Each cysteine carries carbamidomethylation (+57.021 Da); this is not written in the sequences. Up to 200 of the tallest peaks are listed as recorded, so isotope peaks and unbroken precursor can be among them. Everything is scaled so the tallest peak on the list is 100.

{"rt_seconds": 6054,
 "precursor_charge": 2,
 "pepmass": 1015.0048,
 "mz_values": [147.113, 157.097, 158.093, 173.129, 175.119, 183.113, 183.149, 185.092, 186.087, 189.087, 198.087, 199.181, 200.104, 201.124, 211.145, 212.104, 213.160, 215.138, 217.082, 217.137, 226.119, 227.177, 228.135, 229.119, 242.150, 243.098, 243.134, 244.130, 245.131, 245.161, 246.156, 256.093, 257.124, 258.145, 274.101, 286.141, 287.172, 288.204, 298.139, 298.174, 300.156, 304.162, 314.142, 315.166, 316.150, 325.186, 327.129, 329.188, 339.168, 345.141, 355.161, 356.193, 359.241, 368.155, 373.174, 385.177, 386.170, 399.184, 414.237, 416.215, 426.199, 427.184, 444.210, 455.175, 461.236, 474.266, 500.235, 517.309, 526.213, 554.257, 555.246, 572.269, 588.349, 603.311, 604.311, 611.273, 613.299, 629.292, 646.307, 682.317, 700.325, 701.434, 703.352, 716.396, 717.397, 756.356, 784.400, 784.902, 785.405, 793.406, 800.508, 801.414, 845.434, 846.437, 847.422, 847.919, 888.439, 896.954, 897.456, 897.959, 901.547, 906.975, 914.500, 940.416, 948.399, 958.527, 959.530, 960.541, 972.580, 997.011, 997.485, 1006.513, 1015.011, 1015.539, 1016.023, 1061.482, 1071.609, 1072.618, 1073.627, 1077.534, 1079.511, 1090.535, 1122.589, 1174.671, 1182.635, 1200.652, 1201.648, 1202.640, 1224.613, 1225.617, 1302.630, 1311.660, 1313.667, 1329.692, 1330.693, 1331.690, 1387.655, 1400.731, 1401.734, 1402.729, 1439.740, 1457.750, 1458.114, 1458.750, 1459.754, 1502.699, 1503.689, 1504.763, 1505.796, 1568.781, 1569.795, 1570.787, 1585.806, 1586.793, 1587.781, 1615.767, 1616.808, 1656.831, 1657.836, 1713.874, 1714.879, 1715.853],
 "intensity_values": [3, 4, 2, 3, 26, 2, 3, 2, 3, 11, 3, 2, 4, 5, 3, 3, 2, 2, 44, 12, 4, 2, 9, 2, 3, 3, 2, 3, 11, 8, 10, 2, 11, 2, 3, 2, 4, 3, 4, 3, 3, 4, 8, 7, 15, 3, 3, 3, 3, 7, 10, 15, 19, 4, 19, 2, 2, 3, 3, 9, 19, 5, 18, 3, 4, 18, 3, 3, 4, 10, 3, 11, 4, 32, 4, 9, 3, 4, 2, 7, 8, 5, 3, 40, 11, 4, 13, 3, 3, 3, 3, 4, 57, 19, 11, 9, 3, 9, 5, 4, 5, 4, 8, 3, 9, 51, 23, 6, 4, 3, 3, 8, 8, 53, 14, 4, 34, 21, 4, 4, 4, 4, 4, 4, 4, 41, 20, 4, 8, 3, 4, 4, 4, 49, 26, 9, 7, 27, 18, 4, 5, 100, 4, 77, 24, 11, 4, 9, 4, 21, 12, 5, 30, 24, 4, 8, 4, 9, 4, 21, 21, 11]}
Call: SEVGAQGAEELLEIEDLAR, confident
PTMs: none; Calculated monoisotopic mass: 2028.0011 Da; Cleavages seen: 17 of 18; Protein match: Histidine--tRNA ligase (hisS, A0ABX6EJ14); Neutral mass: 2027.995 Da; Residues whose order the peaks leave open: S1-E2
Annotation:
157.097,int(VG)
158.093,y1-NH3+
175.119,y1+
186.087,int(QG)
189.087,a2+
199.181,int(LL-CO)
200.104,int(AQ)
201.124,int(EV-CO)
215.138,int(EL-CO)
217.082,b2+
227.177,int(LL)
228.135,int(VGA)
229.119,int(EV)
243.134,int(EL)
246.156,y2+
257.124,int(GAQ)
286.141,int(EVG)
298.139,b3-H2O+
300.156,int(DLA)
316.150,b3+
355.161,b4-H2O+
356.193,int(VGAQ)
359.241,y3+
373.174,b4+
386.170,int(QGAE)
416.215,a5+
426.199,b5-H2O+
444.210,b5+
474.266,y4+
554.257,b6-H2O+
555.246,b6-NH3+
572.269,b6+
603.311,y5+
604.311,y5+ isotope
611.273,b7-H2O+
629.292,b7+
682.317,b8-H2O+
700.325,b8+
716.396,y6+
717.397,y6+ isotope
784.400,y14-H2O++
784.902,y14-H2O++ isotope
785.405,y14-H2O++ 2nd isotope
793.406,y14++
845.434,y7+
846.437,y7+ isotope
906.975,y17++
940.416,b10-H2O+
958.527,y8+
959.530,y8+ isotope
960.541,y8+ 2nd isotope
1015.011,p++
1071.609,y9+
1072.618,y9+ isotope
1073.627,y9+ 2nd isotope
1182.635,y10-H2O+
1200.652,y10+
1201.648,y10+ isotope
1329.692,y11+
1330.693,y11+ isotope
1331.690,y11+ 2nd isotope
1400.731,y12+
1401.734,y12+ isotope
1402.729,y12+ 2nd isotope
1439.740,y13-H2O+
1457.750,y13+
1458.750,y13+ isotope
1459.754,y13+ 2nd isotope
1568.781,y14-NH3+
1569.795,y14-NH3+ isotope
1570.787,y14-NH3+ 2nd isotope
1585.806,y14+
1656.831,y15+
1657.836,y15+ isotope
1713.874,y16+
1714.879,y16+ isotope

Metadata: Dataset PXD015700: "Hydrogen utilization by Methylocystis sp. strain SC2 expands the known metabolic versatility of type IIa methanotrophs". The sample was taken from Methylocystis hydrogenophila. Proteins were subjected to digestion with trypsin. Instrument: Q Exactive.